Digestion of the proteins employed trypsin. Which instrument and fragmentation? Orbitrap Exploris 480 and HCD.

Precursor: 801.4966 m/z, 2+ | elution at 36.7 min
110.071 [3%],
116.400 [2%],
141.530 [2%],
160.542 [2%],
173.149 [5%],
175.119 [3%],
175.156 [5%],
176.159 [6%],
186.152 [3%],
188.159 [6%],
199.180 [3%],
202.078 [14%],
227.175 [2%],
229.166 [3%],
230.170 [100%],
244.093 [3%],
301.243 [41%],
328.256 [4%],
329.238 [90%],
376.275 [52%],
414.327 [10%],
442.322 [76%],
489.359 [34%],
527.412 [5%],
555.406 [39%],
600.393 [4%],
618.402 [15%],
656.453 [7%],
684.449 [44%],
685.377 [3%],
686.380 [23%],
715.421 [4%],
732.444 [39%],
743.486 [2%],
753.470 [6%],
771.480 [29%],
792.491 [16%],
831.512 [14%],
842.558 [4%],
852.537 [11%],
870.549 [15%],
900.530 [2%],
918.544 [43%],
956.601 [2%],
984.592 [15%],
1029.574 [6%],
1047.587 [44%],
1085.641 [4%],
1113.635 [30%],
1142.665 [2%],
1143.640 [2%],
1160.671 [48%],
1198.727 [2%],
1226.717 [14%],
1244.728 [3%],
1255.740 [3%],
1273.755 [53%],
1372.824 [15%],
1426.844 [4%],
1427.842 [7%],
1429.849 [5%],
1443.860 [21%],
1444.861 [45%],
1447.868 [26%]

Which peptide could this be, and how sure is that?
[TMT6plex]-VIIESVNELK[TMT6plex]
Probability: 0.99
Other possibilities: none found

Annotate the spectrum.
230.170,whole tag
329.238,b1
442.322,b2
1273.755,y9
376.275,y1
1160.671,y8
1047.587,y7
684.449,b4
918.544,y6
301.243,a1
732.444,y4
555.406,b3
489.359,y2
1113.635,b8
771.480,b5
792.491,precursor-H2O^2
984.592,b7
618.402,y3
870.549,b6
831.512,y5
1226.717,b9
852.537,b6-H2O
414.327,a2
656.453,a4
1029.574,y7-H2O
753.470,b5-H2O
527.412,a3
1085.641,a8
842.558,a6
600.393,y3-H2O
715.421,y4-NH3
1255.740,y9-H2O
199.180,II-CO internal
244.093,NE internal
900.530,y6-H2O
1198.727,a9
743.486,a5
1142.665,y8-H2O
227.175,II internal
1143.640,y8-NH3
956.601,a7

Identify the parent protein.
LysR family transcriptional regulator (EG352_13535, A0A1Z3W5J5, Chryseobacterium indologenes), residues 70 to 79 (not unique: other genes encoding it, 3).